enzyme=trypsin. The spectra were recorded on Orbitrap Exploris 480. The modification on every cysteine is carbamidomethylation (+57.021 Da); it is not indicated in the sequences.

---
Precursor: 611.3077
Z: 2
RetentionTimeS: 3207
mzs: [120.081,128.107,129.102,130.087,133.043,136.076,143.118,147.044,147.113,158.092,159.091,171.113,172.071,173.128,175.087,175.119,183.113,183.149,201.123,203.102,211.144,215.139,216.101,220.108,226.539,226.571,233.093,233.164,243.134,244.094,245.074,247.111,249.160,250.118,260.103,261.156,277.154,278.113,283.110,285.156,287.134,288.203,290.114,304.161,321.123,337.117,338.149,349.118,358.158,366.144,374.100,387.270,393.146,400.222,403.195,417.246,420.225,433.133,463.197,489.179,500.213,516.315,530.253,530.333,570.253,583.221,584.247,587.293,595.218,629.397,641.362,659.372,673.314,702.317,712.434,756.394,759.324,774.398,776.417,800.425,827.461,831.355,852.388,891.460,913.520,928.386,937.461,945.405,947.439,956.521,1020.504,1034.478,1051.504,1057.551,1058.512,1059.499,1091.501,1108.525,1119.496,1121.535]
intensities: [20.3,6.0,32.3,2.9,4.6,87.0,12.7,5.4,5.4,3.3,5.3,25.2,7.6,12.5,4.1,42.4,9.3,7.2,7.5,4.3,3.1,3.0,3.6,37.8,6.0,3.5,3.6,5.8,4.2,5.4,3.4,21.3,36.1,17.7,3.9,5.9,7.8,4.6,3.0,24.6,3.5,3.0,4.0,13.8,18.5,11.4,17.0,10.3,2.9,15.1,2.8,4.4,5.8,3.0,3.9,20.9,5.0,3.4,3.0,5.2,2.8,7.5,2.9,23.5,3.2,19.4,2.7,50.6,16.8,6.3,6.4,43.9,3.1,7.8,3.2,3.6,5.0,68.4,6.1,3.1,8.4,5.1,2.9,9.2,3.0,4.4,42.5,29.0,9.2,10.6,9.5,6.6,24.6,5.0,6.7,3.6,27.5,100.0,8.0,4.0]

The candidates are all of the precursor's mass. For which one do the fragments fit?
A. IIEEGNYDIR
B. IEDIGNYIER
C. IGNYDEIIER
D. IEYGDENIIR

C (IGNYDEIIER).

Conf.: firm
What each peak is:
175.119 → y1
304.161 → y2
417.246 → y3
530.333 → y4
659.372 → y5
774.398 → y6
937.461 → y7
1051.504 → y8
1108.525 → y9
171.113 → b2
285.156 → b3
158.092 → y1-NH3
287.134 → y2-NH3
400.222 → y3-NH3
641.362 → y5-H2O
756.394 → y6-H2O
1034.478 → y8-NH3
1091.501 → y9-NH3
143.118 → a2
172.071 → GN internal
215.139 → EI-CO internal
243.134 → EI internal
245.074 → DE internal
250.118 → NY-CO internal
278.113 → NY internal
358.158 → DEI internal
136.076 → imm. Y
Probable second peptide in the scan: VTEDM[+15.9949]LEVLR, 2+, precursor 610.81. Ions: b2 201.123, y2 288.203, y3 387.270, y4 516.315, y5 629.397, y7 891.460, y8 1020.504